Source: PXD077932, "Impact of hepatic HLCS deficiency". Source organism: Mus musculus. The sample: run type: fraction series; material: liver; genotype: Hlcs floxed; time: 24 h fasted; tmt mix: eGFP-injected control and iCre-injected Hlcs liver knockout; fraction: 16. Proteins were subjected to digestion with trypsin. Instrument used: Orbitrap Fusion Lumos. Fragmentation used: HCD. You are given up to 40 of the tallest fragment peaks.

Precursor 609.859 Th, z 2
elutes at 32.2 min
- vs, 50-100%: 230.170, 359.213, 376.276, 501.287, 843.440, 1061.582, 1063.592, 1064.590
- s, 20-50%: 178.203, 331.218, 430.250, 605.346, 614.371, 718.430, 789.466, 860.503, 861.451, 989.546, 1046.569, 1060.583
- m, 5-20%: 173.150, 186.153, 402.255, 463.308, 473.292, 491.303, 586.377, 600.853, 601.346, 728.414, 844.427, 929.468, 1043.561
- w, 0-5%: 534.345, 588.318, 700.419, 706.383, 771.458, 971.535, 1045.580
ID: [+229.1629]-EAALNDK[+229.1629]
P(correct): 99%
Could also be: nothing close
Modifications: a TMT 6/10/11-plex tag on the N-terminus and a TMT 6/10/11-plex tag on K7; Theoretical neutral mass: 1217.7021 Da; Bond coverage: 6 of 6; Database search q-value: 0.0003; Species: Mus musculus; Observed mass: 1217.703 Da; Stretches of unproven order: none
Peak identities: y1 376.276 | y2 491.303 | y3 605.346 | y4 718.430 | y5 789.466 | y6 860.503 | b1 359.213 | b2 430.250 | b3 501.287 | b4 614.371 | b5 728.414 | b6 843.440 | y3-NH3 588.318 | y4-H2O 700.419 | y5-H2O 771.458 | a1 331.218 | a2 402.255 | a3 473.292 | a4 586.377 | precursor-H2O²⁺ 600.853 | precursor-NH3²⁺ 601.346 | whole tag 230.170